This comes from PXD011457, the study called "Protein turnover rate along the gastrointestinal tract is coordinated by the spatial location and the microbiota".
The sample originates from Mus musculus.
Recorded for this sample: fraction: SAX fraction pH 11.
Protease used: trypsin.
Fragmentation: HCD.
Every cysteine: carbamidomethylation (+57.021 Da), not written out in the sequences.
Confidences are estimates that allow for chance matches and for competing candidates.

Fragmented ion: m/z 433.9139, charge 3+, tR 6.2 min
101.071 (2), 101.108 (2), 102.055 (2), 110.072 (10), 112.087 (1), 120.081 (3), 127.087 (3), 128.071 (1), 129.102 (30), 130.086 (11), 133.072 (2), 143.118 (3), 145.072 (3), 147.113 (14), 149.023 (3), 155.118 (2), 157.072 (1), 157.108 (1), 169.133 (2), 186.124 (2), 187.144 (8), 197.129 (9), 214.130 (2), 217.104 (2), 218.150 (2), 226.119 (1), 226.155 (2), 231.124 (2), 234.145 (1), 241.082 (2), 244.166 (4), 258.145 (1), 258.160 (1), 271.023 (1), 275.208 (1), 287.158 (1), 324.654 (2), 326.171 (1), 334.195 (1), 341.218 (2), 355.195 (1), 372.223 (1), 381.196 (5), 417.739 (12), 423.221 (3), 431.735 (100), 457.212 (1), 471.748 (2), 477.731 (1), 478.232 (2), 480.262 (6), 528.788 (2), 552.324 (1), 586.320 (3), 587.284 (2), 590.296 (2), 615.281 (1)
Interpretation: RGPPPRSGGPPPK
Probability: 99%
Modifications: none
Monoisotopic mass: 1298.7208 Da
Error: -0.7 ppm
Share of listed intensity explained: 62%
Bond coverage: 5 of 12
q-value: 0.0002
Ions assigned: y1 147.113 | y2 244.166 | y3 341.218 | b2 214.130 | b9^2+ 431.735 | b10^2+ 480.262 | b11^2+ 528.788 | y1-18 129.102 | y1-17 130.086 | y2-18 226.155 | b9-17^2+ 423.221 | b10-17^2+ 471.748 | immonium K 101.108 | immonium R-17 112.087